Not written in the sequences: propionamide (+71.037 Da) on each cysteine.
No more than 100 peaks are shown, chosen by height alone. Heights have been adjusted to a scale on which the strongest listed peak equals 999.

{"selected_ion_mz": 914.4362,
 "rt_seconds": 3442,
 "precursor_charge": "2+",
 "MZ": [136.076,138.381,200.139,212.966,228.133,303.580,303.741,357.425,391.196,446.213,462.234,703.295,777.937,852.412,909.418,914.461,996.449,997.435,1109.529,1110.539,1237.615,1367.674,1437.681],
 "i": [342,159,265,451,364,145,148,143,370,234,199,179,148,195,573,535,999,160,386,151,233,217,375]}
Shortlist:
* NLYAEQLSGSAFTCPR: 99%
Formula: C79H122N22O26S
Calculated monoisotopic mass: 1826.8621 Da
Error: -2.3 ppm
Bond coverage: 9 of 15
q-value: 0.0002
Source protein: Homogentisate 1,2-dioxygenase (HGD, A0A3Q1N7G4)
Protein's organism: Bos taurus
Neutral mass: 1826.858 Da
Cleavage: one end was not made by the enzyme
Annotation: [(136.076, "Imm-Y"), (200.139, "a2"), (228.133, "b2"), (391.196, "b3"), (446.213, "y3"), (462.234, "b4"), (852.412, "y7"), (909.418, "y8"), (996.449, "y9"), (1109.529, "y10"), (1110.539, "y10 13C"), (1237.615, "y11"), (1437.681, "y13")]

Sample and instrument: Sample organism: Bos taurus. Proteins were proteolysed with trypsin. Run on Q Exactive HF.